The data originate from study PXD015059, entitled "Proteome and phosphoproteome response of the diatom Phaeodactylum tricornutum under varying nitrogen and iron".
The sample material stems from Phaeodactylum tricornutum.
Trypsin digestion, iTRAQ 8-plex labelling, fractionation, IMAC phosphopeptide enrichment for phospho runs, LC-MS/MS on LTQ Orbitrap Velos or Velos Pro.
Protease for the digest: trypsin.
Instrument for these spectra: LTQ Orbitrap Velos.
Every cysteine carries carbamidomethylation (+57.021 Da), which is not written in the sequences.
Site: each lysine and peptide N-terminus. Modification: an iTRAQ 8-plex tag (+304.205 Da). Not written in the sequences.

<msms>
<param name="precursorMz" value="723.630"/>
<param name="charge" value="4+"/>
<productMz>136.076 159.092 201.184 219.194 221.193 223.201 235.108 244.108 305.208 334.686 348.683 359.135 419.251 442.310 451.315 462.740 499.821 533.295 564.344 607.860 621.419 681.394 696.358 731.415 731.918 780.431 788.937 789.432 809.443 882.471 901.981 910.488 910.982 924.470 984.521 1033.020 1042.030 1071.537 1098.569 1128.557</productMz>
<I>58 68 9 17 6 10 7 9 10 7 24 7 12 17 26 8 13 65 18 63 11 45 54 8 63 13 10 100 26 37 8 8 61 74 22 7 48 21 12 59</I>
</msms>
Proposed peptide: NNYLDFGWDTFSEDKK, 0.99
Mods: only the fixed ones | Molecular formula: C111[13C]21H195N30[15N]3O39 | Calculated monoisotopic mass: 2890.4906 Da | Cleavages seen: 15 of 15 | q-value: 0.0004 | Observed mass: 2890.491 Da | Order taken from the database: none
What each peak is:
y1	451.315
y2(2+)	442.310
y3(2+)	499.821
y4(2+)	564.344
y5(2+)	607.860
y6(2+)	681.394
y7(2+)	731.918
y8(2+)	789.432
y9(2+)	882.471
y10(2+)	910.982
y11(2+)	984.521
y12(2+)	1042.030
y13(2+)	1098.569
b1	419.251
b2	533.295
b3	696.358
b4	809.443
b5	924.470
b6	1071.537
b7	1128.557
y8-18(2+)	780.431
y10-18(2+)	901.981
y12-18(2+)	1033.020
FS internal	235.108
GW internal	244.108
GWD internal	359.135
immonium Y	136.076
immonium W	159.092